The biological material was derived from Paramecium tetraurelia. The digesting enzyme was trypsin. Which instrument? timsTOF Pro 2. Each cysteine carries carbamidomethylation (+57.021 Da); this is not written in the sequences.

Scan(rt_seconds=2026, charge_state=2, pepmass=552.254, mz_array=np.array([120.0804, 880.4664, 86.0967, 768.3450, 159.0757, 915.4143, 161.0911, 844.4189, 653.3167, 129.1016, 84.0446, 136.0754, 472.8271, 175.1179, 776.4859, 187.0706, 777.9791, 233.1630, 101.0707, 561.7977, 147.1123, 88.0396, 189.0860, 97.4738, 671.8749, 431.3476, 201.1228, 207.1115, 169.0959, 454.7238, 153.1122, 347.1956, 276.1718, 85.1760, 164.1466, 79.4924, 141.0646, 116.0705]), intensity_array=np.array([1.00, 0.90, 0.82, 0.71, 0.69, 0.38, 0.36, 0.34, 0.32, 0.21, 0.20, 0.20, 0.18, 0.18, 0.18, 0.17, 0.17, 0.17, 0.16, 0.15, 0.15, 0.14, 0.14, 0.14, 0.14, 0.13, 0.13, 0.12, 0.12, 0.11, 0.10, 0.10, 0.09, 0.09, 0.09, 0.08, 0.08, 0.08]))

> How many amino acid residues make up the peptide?
The peptide is 9 residues long.

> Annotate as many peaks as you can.
175.1179 y1 +R, 653.3167 y5, 768.3450 y6 +D, 915.4143 y7 +F, 189.0860 b2 +TS, 161.0911 a2, 84.0446 imm E-H2O, 88.0396 imm D, 120.0804 imm F, 136.0754 imm Y

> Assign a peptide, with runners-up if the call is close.
TSFDSEYVR 0.98